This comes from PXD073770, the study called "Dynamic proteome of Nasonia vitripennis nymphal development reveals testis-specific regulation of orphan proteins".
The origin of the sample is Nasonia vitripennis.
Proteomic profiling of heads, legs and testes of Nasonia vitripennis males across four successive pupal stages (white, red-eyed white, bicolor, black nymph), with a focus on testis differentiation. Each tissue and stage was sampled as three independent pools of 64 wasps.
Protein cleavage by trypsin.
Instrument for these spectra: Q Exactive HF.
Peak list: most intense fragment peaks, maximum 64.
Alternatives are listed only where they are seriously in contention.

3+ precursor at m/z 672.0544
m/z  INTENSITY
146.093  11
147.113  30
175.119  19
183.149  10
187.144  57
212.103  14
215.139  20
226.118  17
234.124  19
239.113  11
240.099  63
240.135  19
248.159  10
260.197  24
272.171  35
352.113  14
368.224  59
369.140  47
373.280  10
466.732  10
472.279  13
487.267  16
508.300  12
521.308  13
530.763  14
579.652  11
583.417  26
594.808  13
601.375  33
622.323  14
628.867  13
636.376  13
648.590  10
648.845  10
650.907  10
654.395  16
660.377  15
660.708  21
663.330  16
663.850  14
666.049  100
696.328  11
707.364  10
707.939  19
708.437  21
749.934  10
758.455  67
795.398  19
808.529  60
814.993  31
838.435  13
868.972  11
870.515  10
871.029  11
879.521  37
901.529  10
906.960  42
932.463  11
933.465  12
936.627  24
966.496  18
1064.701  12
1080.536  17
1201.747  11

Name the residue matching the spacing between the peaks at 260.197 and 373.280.
A gap of 113.083 fits leucine or isoleucine (L/I), residue mass 113.084.

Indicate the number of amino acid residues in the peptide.
It contains 17 residues.

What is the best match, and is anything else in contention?
* QQELTNVHQKPQPLLLK - 99%

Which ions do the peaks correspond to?
m/z 147.113: y1
m/z 187.144: y3++
m/z 215.139: int(LT)
m/z 226.118: int(PQ)
m/z 239.113: b2-H2O
m/z 240.099: b2-NH3
m/z 260.197: y2
m/z 369.140: b3-NH3
m/z 373.280: y3
m/z 466.732: b8-H2O++
m/z 530.763: b9-H2O++
m/z 583.417: y5
m/z 594.808: b10-H2O++
m/z 601.375: y10++
m/z 650.907: y11++
m/z 666.049: p-H2O+++
m/z 696.328: b6-H2O
m/z 707.364: b12-H2O++
m/z 707.939: y12++
m/z 708.437: y12++ 13C
m/z 749.934: y13-NH3++
m/z 758.455: y13++
m/z 795.398: b7-H2O
m/z 808.529: y7
m/z 814.993: y14++
m/z 868.972: b15-H2O++
m/z 870.515: y15-H2O++
m/z 879.521: y15++
m/z 932.463: b8-H2O
m/z 933.465: b8-H2O 13C
m/z 936.627: y8
m/z 1201.747: y10

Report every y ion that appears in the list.
y1, y2, y3, y5, y7, y8, y10, y11, y12, y13, y14 and y15.